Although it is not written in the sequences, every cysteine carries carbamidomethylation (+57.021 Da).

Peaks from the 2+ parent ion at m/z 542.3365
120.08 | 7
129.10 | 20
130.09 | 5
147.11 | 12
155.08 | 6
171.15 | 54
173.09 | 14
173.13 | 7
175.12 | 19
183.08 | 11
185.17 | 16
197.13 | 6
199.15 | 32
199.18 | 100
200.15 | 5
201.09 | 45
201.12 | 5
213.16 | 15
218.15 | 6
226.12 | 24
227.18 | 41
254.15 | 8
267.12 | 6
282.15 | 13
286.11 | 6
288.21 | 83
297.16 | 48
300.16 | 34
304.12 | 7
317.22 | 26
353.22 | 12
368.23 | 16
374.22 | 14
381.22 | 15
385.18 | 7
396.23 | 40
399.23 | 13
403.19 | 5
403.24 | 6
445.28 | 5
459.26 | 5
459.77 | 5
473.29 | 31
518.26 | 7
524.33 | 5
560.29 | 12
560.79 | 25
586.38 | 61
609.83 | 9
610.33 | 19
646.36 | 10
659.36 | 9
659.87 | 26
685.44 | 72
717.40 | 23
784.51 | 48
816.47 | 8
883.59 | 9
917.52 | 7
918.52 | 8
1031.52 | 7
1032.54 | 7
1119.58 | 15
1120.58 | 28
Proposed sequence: EAVVVIVAQR
Match confidence: near certain
Modified residues: none; Elemental formula: C48H86N14O14; Precursor mass error: +12.6 ppm; Matched intensity: 31%; Bonds covered: 7 of 9; Neutral mass: 1082.658 Da; Order not fixed by the main ion series: E1-A2, A8-Q9
Ion assignments:
  685.44 y_6
  586.38 y_5
  784.51 y_7
  201.09 b_2
  300.16 b_3
  473.29 y_4
  175.12 y_1
  381.22 b_4-H2O
  374.22 y_3
  173.09 a_2
  399.23 b_4
  282.15 b_3-H2O
  183.08 b_2-H2O
  883.59 y_8

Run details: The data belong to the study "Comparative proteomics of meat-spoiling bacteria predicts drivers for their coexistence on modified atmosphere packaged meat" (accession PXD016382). Experimental condition: material: bacterial cells; medium: meat simulation medium; time: exponential growth phase. Proteins were cut into peptides with trypsin. The peptide ions were fragmented by HCD; the mass spectrometer was Q Exactive HF-X.